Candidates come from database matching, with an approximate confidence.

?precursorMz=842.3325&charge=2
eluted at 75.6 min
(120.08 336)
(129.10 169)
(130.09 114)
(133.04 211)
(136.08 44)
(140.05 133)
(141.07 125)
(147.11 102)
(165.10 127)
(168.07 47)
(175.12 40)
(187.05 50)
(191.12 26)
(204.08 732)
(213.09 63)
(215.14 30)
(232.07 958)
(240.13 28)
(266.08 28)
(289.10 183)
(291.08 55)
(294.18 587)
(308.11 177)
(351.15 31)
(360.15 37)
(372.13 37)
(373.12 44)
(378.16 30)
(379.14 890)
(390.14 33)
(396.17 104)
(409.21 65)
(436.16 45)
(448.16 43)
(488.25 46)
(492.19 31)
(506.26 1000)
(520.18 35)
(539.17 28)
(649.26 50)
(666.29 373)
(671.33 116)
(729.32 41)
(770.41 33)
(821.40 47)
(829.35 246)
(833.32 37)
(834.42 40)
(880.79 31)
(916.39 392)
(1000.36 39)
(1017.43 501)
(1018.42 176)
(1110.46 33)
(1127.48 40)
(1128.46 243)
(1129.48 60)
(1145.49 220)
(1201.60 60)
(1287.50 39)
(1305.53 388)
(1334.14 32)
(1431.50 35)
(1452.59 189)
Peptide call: C[+57.0215]AFC[+57.0215]QTSYC[+57.0215]PDFK (99%)
PTMs: carbamidomethylation on C1, carbamidomethylation on C4 and carbamidomethylation on C9
Error: -1.4 ppm
Share of listed intensity explained: 84%
Bond coverage: 11 of 12
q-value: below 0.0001
Protein match: Coatomer subunit alpha (NEMVEDRAFT_v1g187173, A7S9A4)
Marked peaks: 147.11 (y1); 294.18 (y2); 409.21 (y3); 506.26 (y4); 666.29 (y5); 829.35 (y6); 916.39 (y7); 1017.43 (y8); 1145.49 (y9); 1305.53 (y10); 1452.59 (y11); 232.07 (b2); 379.14 (b3); 539.17 (b4); 129.10 (y1-H2O); 130.09 (y1-NH3); 488.25 (y4-H2O); 649.26 (y5-NH3); 1127.48 (y9-H2O); 1128.46 (y9-NH3); 1000.36 (b8-H2O); 133.04 (a1); 204.08 (a2); 351.15 (a3); 833.32 (p-H2O^2+); 213.09 (PD internal); 289.10 (C[+57.0215]Q internal); 308.11 (FC[+57.0215] internal); 360.15 (PDF internal); 372.13 (C[+57.0215]QT-H2O internal); 373.12 (C[+57.0215]PD internal); 390.14 (C[+57.0215]QT internal); 436.16 (FC[+57.0215]Q internal); 520.18 (C[+57.0215]PDF internal); 120.08 (imm. F); 136.08 (imm. Y)

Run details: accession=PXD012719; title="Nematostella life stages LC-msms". The sample was taken from Nematostella vectensis. Cleavage enzyme: trypsin. Acquired on Q Exactive with HCD.